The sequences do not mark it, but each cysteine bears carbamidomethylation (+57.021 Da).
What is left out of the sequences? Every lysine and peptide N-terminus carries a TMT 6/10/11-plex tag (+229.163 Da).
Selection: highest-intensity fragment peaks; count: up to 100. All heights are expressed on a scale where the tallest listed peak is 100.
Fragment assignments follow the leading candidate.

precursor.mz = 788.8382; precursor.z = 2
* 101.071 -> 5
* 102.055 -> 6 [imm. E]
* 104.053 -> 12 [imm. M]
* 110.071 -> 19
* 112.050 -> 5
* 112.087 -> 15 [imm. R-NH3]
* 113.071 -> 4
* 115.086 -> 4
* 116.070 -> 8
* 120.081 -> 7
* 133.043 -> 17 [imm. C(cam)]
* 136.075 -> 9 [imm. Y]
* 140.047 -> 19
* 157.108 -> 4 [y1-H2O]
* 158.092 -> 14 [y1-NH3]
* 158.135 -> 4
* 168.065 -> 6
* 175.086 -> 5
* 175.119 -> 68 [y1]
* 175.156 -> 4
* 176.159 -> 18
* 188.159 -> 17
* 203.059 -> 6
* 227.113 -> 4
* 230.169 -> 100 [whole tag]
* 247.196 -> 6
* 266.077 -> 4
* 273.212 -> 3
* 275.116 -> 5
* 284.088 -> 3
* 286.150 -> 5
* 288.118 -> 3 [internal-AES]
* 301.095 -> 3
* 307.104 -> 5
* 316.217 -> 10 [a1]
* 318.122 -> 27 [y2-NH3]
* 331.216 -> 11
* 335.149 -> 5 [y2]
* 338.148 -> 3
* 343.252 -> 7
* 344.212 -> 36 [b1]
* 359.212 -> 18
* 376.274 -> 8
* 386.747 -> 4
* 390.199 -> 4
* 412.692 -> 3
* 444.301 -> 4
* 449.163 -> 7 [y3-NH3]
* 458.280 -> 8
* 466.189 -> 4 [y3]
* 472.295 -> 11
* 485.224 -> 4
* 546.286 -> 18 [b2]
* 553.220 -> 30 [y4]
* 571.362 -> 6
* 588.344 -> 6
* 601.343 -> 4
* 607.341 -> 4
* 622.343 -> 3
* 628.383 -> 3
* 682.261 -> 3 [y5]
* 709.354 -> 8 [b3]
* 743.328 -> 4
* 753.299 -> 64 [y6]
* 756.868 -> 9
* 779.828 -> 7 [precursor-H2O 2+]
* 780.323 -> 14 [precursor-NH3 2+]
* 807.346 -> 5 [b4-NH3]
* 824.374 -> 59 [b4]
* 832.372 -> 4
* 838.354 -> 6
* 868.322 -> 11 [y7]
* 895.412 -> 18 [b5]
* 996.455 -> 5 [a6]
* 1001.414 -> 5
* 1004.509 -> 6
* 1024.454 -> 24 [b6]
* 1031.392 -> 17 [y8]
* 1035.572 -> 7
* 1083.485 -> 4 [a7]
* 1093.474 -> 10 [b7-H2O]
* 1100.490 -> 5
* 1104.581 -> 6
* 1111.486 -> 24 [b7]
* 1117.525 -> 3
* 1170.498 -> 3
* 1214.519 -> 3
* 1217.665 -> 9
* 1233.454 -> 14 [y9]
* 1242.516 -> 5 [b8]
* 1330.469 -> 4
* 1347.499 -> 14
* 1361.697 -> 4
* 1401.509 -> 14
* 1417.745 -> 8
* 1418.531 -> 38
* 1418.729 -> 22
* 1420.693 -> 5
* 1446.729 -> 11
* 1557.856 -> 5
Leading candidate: NW(ox)YDAESMCR, probability 0.90
Modifications: oxidation on W2; Monoisotopic mass: 1575.6649 Da; Explained intensity: 59%; Bonds covered: 9 of 9; Protein: C-type lectin domain-containing protein (NEMVEDRAFT_v1g66344, A7RGE2); Position in protein: 21-30; Organism: Nematostella vectensis; Observed mass: 1575.662 Da; Stretches of unproven order: none

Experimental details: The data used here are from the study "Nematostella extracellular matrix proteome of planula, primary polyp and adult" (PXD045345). The sample under study is from Nematostella vectensis. Sample conditions: material: decellularized mesoglea (extracellular matrix). Cleaved with trypsin. Spectrometer: Q Exactive.